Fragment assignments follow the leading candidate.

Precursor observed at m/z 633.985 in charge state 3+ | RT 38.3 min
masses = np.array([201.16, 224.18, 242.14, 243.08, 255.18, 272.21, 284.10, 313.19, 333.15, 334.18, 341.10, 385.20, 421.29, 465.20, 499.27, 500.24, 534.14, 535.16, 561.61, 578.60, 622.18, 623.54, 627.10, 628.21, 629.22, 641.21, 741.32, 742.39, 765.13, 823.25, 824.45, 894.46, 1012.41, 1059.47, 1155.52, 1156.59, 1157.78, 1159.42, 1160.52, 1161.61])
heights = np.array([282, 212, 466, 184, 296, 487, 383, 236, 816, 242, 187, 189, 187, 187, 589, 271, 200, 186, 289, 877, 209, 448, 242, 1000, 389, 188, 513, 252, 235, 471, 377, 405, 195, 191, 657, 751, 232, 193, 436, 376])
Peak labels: 272.21 y2 +PR, 385.20 y3 +I, 499.27 y4 +N, 741.32 y6 +IE, 1059.47 y10, 1160.52 y11 +T, 641.21 b6, 421.29 b8^2+ +VT, 1012.41 b11 +GGG, 1159.42 b12 +F, 742.39 y6 isotope, 1161.61 y11 isotope
Best hit: IDGM(ox)AHVTGGGFIENIPR
Estimated confidence: almost certain, 99%
Other possibilities: none in contention
Mods: oxidation on M4
Elemental formula: C82H130N24O26S
Calculated monoisotopic mass: 1898.9309 Da
Backbone bonds with an ion: 8 of 17
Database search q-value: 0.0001
Taxon: Bacillus subtilis

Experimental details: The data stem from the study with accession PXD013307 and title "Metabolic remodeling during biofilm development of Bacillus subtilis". Species of origin: Bacillus subtilis subsp. subtilis NCIB 3610 = ATCC 6051 = DSM 10. Conditions of this sample: strain: NCIB 3610; material: pellicle biofilm cells; time: 28 h. Digestion: trypsin. Frag. method: HCD. Fragment m/z values are accurate only to about 0.5.